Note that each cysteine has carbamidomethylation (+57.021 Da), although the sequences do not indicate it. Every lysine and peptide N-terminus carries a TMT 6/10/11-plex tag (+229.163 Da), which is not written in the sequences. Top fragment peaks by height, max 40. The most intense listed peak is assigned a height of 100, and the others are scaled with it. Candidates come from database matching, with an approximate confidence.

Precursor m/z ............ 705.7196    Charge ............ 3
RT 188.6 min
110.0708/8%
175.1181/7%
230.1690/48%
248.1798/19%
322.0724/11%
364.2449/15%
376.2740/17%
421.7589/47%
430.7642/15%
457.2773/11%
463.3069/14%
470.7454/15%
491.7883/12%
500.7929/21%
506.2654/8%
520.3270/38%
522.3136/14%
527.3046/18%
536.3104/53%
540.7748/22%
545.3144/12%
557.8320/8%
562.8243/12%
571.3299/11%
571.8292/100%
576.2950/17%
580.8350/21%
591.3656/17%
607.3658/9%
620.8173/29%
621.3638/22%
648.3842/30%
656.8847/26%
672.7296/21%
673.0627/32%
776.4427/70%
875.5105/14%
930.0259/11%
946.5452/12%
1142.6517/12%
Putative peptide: KAS(ph)DASAAVAGGAGSK, 0.99
Error: +1.3 ppm | Share of listed intensity explained: 77% | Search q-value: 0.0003 | From protein: Uncharacterized protein (CHLRE_15g639100v5, A0A2K3CWR1) | Protein positions: 769-784
Explained peaks: 571.83 [b8-H3PO4++], 776.44 [y7], 536.31 [b7-H3PO4++], 230.17 [tag ion], 421.76 [b4-H3PO4++], 520.33 [y3], 673.06 [prec-H3PO4+++], 648.38 [y5], 620.82 [b8++], 656.88 [b10-H3PO4++], 621.36 [b9-H3PO4++], 540.77 [b6-H2O++], 500.79 [b6-H3PO4++], 591.37 [y4], 576.30 [b7-H2O++], 376.27 [y1], 470.75 [b4++], 364.24 [b3-H3PO4++], 463.31 [y2], 875.51 [y8], 1142.65 [b8-H3PO4], 946.55 [y9], 457.28 [b5-H3PO4++], 506.27 [b5++]

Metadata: The sample analysed here came from Chlamydomonas reinhardtii. Experimental condition: method: TMT 6-plex, Q Exactive Plus. Enzyme: trypsin. Fragmentation type: HCD.